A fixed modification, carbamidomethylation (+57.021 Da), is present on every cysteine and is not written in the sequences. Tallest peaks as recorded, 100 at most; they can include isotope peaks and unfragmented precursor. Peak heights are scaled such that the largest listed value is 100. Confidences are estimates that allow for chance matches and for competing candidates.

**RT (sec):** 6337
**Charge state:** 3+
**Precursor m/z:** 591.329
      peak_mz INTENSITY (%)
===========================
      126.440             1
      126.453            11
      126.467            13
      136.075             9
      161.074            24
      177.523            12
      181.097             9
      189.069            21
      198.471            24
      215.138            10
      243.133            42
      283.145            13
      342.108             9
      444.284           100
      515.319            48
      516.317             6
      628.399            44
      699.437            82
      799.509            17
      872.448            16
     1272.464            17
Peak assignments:
m/z 444.284: y4
m/z 515.319: y5 +A
m/z 628.399: y6 +L
m/z 699.437: y7 +A
m/z 189.069: b2 +GM
m/z 161.074: a2
m/z 215.138: int(LE-CO)
m/z 243.133: int(LE)
Top hit: GMLEMAVLEVALAPTVK (probable, 90%)
Calculated monoisotopic mass: 1770.9624 Da
Intensity explained: 70%
Cleavages seen: 5 of 16
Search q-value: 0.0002
Source protein: FAD-binding domain-containing protein (SMACR_07304, A0A8S8ZJW4)
Position in protein: 475-491
Species: Sordaria macrospora
Neutral mass: 1770.965 Da
Order not fixed by the main ion series: G1-M2, L3-V10, P14-K17

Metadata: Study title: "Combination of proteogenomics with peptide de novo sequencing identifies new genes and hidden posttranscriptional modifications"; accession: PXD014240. The sample derives from Sordaria macrospora. Experimental condition: strain: R19027 (wild type); genotype: wild type; genome: PRJNA391581; material: mycelium; time: 7 days; medium: BMM liquid medium; method: trypsin digestion, pH 8. The protein sample was treated with trypsin for digestion.